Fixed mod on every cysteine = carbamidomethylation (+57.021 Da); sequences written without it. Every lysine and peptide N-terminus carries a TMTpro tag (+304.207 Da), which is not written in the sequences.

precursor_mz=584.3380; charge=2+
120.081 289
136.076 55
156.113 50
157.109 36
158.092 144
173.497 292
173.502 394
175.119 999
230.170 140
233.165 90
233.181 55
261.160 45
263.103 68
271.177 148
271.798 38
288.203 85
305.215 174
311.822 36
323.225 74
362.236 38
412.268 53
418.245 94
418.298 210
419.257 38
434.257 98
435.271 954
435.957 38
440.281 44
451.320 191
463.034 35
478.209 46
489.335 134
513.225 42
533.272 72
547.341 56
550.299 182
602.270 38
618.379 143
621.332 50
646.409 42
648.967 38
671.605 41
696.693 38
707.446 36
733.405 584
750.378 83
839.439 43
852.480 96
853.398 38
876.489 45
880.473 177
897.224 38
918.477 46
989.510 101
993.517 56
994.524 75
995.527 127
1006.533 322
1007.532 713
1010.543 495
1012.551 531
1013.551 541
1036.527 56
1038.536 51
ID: ELADFIR, 99%
Formula: C47[13C]7H87N11[15N]2O15
Mass error: -0.5 ppm
Cleavages seen: 6 of 6
Protein match: FCH and mu domain containing endocytic adaptor 1 (Fcho1, D3ZIM5)
Residues: 32-38
Measured neutral mass: 1166.661 Da
Order not fixed by the main ion series: none
Assignments: imm F (120.081), y1-H2O (157.109), y1-NH3 (158.092), y1 (175.119), int FI-CO (233.165), int FI (261.160), int DF (263.103), y2-NH3 (271.177), y2 (288.203), tag ion (305.215), y3-NH3 (418.245), b1 (434.257), y3 (435.271), y4-NH3 (533.272), b2 (547.341), y4 (550.299), b3 (618.379), y5 (621.332), b4 (733.405), a5 (852.480), b5 (880.473)

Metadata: This sample is of Rattus norvegicus origin. Peptides were produced with trypsin as the protease. Instrument = Orbitrap Fusion; fragmentation = HCD.